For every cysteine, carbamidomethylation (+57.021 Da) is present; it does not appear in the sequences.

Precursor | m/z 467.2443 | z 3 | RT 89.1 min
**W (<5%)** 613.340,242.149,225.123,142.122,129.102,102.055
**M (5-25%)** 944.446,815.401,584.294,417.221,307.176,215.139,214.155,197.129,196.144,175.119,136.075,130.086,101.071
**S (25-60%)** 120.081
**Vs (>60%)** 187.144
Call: TIQIESDFYKR (99%)
PTMs: none
Share of listed intensity explained: 91%
Cleavages seen: 5 of 10
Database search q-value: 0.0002
Protein match: Nucleosome assembly protein 1-like 1 (nap-1, Q19007)
Taxon: Caenorhabditis elegans
Measured neutral mass: 1398.711 Da
Assignments: 101.071 [imm. Q] | 102.055 [imm. E] | 120.081 [imm. F] | 136.075 [imm. Y] | 175.119 [y1] | 187.144 [a2] | 197.129 [b2-H2O] | 214.155 [internal IQ-CO] | 215.139 [b2] | 242.149 [internal IQ] | 307.176 [y4(2+)] | 584.294 [y9-H2O(2+)] | 613.340 [y4] | 815.401 [y6] | 944.446 [y7]

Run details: The sample was prepared from Caenorhabditis elegans. Conditions of this sample: material: whole animals, neuronal proteins labelled by TurboID; genotype: pan-neuronal pkc-1(A160E) gain of function; pan-neuronal TurboID; time: young adult; extract: streptavidin-enriched proteins, total peptides. Cleaved with trypsin. For these measurements the instrument was Q Exactive HF and fragmentation was done by HCD.